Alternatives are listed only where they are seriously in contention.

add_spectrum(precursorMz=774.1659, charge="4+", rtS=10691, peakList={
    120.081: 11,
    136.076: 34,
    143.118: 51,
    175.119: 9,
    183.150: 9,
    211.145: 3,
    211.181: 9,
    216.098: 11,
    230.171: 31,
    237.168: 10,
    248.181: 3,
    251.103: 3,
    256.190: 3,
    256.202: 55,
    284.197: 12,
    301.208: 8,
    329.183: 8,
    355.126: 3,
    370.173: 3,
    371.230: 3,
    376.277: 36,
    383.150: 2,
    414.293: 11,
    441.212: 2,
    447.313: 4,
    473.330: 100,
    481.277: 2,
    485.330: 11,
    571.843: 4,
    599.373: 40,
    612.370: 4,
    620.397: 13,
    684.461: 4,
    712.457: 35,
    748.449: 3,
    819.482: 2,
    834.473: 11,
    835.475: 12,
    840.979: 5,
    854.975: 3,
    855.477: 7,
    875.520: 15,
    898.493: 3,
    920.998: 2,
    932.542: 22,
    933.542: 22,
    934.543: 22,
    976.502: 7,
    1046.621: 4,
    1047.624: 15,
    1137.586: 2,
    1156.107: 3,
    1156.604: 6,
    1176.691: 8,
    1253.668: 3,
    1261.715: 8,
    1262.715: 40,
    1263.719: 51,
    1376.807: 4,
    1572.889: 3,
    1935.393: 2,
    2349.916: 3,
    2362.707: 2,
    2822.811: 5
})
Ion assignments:
376.277: y1 +K(+229.16)
473.330: y2 +P
237.168: y2^2
620.397: y3 +F
898.493: y5 +DY
1253.668: y8 +VQQ
301.208: b1 +(+229.16)-A
414.293: b2 +I
485.330: b3 +A
599.373: b4 +N
712.457: b5 +L
875.520: b6 +Y
932.542: b7 +G
1137.586: y7-NH3
684.461: a5
183.150: internal-PL-CO
211.145: internal-PL
120.081: immonium F
136.076: immonium Y
230.171: tag ion
933.542: b7 M+1
934.543: b7 M+2
First choice: (+229.16)-AIANLYGPLMALN(+0.98)HMVQQDYFPK(+229.16)
Certainty: fair
Also possible: (+229.16)-AIANLYGPLMALNHMVQQDYFPK(+229.16) at M+1 [speculative]
Deamidation and a 13C precursor both add about 1 Da.
Protein match: Ran GTPase-activating protein 1 (RANGAP1, P46060)
Species: Homo sapiens
Observed mass: 3092.634 Da

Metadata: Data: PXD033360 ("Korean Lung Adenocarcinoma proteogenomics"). The material is from Homo sapiens. Sample conditions: material: lung tissue; clinical group: never-smoker lung adenocarcinoma without EGFR or ALK alteration; extract: tryptic peptides, high-pH reversed-phase fraction, global proteome; fraction: 4. Enzymatic digestion was performed using trypsin. Tandem mass spectra were obtained on Q Exactive by means of HCD fragmentation.